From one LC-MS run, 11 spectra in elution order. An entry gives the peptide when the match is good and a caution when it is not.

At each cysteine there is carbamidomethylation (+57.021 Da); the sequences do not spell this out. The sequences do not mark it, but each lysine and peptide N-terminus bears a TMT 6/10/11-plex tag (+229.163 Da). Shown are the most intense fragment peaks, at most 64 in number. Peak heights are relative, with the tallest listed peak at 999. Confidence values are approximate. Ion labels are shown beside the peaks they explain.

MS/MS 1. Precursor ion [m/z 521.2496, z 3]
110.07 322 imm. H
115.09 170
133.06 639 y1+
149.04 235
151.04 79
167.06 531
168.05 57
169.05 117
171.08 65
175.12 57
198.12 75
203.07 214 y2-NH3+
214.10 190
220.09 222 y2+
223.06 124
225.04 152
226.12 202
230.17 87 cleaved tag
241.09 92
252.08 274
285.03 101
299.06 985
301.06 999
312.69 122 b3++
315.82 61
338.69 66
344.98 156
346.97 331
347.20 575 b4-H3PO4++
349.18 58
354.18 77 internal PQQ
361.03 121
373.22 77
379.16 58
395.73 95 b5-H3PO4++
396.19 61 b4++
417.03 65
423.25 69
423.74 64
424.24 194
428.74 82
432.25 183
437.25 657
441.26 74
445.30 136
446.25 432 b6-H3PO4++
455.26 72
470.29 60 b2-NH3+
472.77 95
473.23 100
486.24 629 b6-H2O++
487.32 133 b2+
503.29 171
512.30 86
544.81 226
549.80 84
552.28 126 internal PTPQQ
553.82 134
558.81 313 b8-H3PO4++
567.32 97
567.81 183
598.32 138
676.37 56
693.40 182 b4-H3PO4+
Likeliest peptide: TRHS[Phospho]PTPQQSN
Est. probability: 98%
Precursor mass error: +1.3 ppm
Cleavages seen: 5 of 10

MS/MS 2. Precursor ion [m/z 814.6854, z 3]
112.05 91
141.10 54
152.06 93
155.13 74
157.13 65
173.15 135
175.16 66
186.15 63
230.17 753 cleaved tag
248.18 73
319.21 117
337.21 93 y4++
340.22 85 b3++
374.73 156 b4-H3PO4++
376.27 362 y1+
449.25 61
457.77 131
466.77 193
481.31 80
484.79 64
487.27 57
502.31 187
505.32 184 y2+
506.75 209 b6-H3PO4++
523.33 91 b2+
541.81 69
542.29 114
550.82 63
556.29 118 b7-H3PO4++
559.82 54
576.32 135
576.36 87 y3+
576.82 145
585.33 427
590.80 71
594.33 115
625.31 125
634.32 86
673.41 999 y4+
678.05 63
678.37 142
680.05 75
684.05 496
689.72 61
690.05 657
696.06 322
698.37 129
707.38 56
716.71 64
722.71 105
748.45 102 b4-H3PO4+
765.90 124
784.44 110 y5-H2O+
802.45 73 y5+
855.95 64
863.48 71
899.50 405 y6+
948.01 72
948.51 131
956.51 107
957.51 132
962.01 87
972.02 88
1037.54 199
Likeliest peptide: HRRS[Phospho]PS[Phospho]VS[Phospho]S[Phospho]PEPAEK
Est. probability: 99%
Precursor mass error: -0.2 ppm
Cleavages seen: 8 of 14

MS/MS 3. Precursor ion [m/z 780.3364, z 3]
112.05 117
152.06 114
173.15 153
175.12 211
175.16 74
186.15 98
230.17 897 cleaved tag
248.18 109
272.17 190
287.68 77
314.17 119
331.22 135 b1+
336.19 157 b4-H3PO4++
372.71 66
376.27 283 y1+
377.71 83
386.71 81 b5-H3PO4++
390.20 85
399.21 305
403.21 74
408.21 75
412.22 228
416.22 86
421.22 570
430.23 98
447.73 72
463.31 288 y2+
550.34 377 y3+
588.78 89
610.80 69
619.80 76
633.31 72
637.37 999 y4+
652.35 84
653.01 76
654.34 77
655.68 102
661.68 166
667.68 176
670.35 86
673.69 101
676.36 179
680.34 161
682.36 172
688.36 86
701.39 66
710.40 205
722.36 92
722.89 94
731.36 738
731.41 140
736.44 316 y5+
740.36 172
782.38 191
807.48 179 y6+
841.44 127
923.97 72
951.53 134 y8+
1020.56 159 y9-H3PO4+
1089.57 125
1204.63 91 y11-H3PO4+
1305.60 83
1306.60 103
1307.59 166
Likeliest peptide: TS[Phospho]RDTS[Phospho]PSS[Phospho]GSAVSSSK
Est. probability: 25%
Alternatives: TS[Phospho]RDTSPS[Phospho]S[Phospho]GSAVSSSK [20%]; TSRDT[Phospho]S[Phospho]PSS[Phospho]GSAVSSSK [15%]; TS[Phospho]RDTS[Phospho]PS[Phospho]SGSAVSSSK [10%]; something unlisted [30%]
The peaks do not settle the modification site.

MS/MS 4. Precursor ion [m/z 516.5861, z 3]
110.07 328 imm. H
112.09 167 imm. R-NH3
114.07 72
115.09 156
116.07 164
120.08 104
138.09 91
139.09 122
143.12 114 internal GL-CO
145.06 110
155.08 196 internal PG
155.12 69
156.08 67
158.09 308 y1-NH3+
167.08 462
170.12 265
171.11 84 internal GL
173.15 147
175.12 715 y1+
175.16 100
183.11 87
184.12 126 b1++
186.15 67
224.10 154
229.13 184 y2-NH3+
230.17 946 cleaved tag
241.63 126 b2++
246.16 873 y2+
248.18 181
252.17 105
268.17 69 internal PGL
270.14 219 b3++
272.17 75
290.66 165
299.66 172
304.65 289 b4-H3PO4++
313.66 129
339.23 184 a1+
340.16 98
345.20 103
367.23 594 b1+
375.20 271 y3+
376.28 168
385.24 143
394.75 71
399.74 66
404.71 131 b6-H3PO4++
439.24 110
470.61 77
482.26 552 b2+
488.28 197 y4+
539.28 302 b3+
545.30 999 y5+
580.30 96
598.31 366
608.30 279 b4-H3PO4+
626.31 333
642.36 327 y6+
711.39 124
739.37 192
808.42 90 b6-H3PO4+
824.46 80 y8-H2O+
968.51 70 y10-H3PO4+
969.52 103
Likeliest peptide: HN[Deamidated]GS[Phospho]LSPGLEAR
Est. probability: 90%
Precursor mass error: +1.4 ppm
Cleavages seen: 9 of 11

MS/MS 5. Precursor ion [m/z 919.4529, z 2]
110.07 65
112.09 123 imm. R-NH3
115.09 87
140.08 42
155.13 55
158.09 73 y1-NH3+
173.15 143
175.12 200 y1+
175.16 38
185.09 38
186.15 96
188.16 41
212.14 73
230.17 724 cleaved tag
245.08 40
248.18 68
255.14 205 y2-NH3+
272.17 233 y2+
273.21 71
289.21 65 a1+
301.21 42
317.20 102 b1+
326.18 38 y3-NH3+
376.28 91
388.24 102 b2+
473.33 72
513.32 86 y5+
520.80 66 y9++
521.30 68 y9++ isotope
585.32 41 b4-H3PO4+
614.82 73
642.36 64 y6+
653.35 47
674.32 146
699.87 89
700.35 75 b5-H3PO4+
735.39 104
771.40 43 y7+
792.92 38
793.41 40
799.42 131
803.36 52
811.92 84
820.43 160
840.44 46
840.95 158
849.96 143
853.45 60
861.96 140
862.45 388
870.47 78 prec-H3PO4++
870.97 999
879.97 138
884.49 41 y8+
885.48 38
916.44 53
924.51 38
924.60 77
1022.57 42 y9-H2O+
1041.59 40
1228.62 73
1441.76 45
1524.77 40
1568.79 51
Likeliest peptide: SAS[Phospho]QDRLEEVAAPR
Est. probability: 98%
Precursor mass error: -1.2 ppm
Cleavages seen: 9 of 13
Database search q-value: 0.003

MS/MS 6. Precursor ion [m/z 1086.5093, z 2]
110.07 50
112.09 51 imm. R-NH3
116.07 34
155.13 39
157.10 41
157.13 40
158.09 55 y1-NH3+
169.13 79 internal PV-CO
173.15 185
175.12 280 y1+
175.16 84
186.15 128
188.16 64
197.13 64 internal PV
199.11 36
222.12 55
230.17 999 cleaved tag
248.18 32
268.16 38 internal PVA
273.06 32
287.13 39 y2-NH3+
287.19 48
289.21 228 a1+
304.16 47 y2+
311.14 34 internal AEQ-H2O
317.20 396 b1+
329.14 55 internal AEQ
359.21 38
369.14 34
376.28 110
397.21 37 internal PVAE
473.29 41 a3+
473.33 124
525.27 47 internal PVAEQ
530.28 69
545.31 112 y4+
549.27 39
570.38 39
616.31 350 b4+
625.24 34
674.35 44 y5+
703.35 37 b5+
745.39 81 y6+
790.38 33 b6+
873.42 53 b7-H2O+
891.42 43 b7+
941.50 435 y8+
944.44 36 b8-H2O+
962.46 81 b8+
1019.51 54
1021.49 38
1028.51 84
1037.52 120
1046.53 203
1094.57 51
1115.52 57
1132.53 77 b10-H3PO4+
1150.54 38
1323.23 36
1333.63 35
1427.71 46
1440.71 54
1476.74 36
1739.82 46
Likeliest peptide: SPSDSSTAST[Phospho]PVAEQIER at M+1
Est. probability: 75%
Alternatives: SPSDSSTAS[Phospho]TPVAEQIER at M+1 [20%]
The peaks do not settle the modification site.

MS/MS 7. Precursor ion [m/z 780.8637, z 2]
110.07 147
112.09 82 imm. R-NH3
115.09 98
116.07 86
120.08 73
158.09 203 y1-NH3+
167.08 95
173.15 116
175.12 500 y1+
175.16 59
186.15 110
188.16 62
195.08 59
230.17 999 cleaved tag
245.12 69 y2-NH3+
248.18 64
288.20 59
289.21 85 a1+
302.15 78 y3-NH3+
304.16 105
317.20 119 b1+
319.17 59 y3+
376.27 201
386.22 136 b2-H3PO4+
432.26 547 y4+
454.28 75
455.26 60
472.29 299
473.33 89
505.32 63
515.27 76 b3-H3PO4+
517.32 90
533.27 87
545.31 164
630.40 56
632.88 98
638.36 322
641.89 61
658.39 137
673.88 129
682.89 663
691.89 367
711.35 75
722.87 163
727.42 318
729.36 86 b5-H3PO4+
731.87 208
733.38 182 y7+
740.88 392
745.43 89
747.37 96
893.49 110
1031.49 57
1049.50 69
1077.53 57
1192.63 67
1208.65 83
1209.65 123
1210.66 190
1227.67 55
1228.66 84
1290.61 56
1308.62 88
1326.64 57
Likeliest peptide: SS[Phospho]EVDVSDLGSR at M+1
Est. probability: 90%
Cleavages seen: 5 of 11
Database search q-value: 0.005

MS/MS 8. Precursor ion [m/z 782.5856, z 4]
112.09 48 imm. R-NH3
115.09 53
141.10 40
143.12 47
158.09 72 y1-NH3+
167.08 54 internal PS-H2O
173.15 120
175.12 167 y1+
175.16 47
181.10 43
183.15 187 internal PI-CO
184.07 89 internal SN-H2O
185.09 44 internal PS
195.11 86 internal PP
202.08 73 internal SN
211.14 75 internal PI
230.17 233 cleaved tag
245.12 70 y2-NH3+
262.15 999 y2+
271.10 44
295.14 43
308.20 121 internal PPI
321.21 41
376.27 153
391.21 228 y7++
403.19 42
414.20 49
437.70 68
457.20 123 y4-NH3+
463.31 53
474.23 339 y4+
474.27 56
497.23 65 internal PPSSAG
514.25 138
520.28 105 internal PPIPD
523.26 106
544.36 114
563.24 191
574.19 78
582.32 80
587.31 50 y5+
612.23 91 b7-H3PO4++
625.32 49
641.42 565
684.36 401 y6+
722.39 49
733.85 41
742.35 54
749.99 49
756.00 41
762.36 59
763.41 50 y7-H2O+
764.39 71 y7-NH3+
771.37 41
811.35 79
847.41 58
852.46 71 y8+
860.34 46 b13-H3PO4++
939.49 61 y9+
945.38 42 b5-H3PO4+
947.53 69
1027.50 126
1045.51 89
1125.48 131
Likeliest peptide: S[Phospho]RS[Phospho]RS[Phospho]PT[Phospho]PPSSAGLGSNSAPPIPDSR
Est. probability: 65%
Alternatives: something unlisted [35%]

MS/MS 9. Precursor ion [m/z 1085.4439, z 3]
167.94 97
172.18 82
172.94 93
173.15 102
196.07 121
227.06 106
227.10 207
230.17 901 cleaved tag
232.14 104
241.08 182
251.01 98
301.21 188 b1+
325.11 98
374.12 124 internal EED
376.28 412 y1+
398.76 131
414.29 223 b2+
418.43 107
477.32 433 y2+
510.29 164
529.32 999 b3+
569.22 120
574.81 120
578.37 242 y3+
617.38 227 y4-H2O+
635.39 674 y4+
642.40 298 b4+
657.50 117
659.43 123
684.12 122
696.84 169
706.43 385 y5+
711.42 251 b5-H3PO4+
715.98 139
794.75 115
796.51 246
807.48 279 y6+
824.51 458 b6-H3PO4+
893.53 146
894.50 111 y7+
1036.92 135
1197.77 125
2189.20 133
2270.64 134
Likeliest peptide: ALDIS[Phospho]LS[Phospho]S[Phospho]GEEDEGDEEDSTAGTTK
Est. probability: 85%
Alternatives: something unlisted [15%]
Precursor mass error: -1.0 ppm
Cleavages seen: 11 of 24
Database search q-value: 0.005

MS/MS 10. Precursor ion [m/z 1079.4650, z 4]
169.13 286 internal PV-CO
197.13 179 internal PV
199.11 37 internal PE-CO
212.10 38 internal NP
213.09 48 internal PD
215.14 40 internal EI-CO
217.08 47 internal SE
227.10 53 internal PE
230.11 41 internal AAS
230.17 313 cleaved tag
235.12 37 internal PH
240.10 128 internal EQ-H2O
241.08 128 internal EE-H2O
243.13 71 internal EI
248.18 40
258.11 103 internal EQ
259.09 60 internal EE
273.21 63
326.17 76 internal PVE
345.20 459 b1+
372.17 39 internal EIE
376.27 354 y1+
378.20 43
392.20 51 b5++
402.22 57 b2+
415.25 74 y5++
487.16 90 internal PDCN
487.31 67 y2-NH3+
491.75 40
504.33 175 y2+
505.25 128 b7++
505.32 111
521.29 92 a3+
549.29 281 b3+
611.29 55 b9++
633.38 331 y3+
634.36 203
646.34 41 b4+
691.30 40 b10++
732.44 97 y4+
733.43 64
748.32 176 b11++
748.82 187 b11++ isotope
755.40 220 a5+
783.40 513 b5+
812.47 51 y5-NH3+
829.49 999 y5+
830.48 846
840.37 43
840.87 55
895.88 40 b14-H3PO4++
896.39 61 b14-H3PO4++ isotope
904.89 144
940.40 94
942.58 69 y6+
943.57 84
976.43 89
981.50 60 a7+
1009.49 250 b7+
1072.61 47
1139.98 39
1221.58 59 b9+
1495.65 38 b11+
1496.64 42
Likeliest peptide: N[Deamidated]GFPHPEPDCNPS[Phospho]EAASEESNS[Phospho]EIEQEIPVEQK at M+1
Est. probability: 90%
Cleavages seen: 15 of 32

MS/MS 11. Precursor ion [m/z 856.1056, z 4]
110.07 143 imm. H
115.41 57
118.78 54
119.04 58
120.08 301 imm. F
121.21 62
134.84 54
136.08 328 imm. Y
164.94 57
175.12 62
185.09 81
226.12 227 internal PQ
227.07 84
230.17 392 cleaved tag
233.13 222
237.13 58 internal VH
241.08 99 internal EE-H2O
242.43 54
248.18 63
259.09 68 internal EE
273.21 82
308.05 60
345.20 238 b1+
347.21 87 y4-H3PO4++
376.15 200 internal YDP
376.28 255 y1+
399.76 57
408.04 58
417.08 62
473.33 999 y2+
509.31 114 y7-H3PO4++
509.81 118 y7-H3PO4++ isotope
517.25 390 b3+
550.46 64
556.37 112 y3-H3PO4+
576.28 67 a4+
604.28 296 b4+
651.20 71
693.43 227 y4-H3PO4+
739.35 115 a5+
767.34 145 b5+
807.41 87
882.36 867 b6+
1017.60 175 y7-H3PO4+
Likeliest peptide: DGDSYDPYDFS[Phospho]DTEEEMPQVHT[Phospho]PK at M+1
Est. probability: 40%
Alternatives: DGDSYDPYDFSDT[Phospho]EEEMPQVHT[Phospho]PK at M+1 [25%]; DGDSYDPY[Phospho]DFSDTEEEMPQVHT[Phospho]PK at M+1 [25%]
The peaks do not settle the modification site.

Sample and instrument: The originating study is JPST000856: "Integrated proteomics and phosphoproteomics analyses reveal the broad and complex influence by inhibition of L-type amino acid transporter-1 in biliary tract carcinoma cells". The sample derives from Homo sapiens. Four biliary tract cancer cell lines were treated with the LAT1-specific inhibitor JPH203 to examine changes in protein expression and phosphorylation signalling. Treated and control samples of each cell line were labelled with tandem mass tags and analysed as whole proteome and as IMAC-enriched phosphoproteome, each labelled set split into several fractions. Conditions of this sample: strain: HuCCT1; material: biliary tract cancer cells; extract: IMAC phosphopeptide enrichment. The proteins had been digested by trypsin. The experiment used Q Exactive as its mass spectrometer.